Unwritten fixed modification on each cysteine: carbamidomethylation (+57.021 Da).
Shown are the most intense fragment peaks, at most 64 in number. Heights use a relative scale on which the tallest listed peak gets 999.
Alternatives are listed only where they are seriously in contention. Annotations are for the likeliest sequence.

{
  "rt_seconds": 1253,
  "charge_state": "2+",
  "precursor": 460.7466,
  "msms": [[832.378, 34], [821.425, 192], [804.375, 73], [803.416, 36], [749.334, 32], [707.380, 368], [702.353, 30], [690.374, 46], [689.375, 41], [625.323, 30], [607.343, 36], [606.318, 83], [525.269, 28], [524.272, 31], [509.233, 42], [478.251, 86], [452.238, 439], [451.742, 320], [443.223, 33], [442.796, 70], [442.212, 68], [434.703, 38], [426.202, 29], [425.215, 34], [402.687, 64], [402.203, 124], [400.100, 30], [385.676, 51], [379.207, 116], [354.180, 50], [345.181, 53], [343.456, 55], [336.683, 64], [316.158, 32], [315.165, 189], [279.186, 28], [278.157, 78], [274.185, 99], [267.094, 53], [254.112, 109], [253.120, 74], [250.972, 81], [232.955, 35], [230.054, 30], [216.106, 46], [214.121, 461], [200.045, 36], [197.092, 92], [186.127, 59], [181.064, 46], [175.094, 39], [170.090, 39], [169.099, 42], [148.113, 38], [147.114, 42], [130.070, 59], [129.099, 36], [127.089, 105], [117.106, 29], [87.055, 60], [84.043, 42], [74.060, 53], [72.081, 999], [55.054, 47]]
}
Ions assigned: 147.11 -> y1, 278.16 -> y2, 379.21 -> y3, 606.32 -> y5, 707.38 -> y6, 821.43 -> y7, 214.12 -> b2, 315.17 -> b3, 443.22 -> b4, 689.38 -> y6-H2O, 345.18 -> y6-H2O 2+, 803.42 -> y7-H2O, 402.20 -> y7-H2O 2+, 197.09 -> b2-NH3, 425.22 -> b4-H2O, 426.20 -> b4-NH3, 524.27 -> b5-H2O, 525.27 -> b5-NH3, 625.32 -> b6-H2O, 186.13 -> a2, 451.74 -> prec-H2O 2+, 452.24 -> prec-NH3 2+, 72.08 -> imm. V, 74.06 -> imm. T, 84.04 -> imm. Q-NH3, 87.06 -> imm. N
Candidate: VNTQVTMK
Reliability: high
Modified residues: none
Molecular formula: C38H69N11O13S
Theoretical neutral mass: 919.4797 Da
Error: -1.1 ppm
Matched intensity: 67%
Cleavages seen: 7 of 7
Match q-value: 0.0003
Protein match: Large ribosomal subunit protein uL23 (rplW, I3R7Q7)
Species: Haloferax mediterranei
Measured neutral mass: 919.479 Da

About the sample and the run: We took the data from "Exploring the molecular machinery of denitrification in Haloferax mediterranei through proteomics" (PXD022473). Origin (species): Haloferax mediterranei ATCC 33500. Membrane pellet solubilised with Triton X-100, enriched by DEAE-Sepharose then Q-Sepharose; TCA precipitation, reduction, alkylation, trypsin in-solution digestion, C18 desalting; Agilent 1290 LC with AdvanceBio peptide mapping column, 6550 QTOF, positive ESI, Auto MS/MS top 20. Conditions of this sample: strain: R-4 (ATCC 33500); material: membrane fraction (detergent micelles); genotype: wild type; treatment: anaerobic with 50 mM nitrate (denitrifying); time: 6 days anaerobic incubation; medium: 20% salt water with 0.5% yeast extract; extract: Triton X-100 solubilised membrane proteins; method: reversed-phase peptide LC, positive ESI QTOF, Auto MS/MS. Digestion of the proteins employed trypsin. Tandem mass spectra were obtained by CID.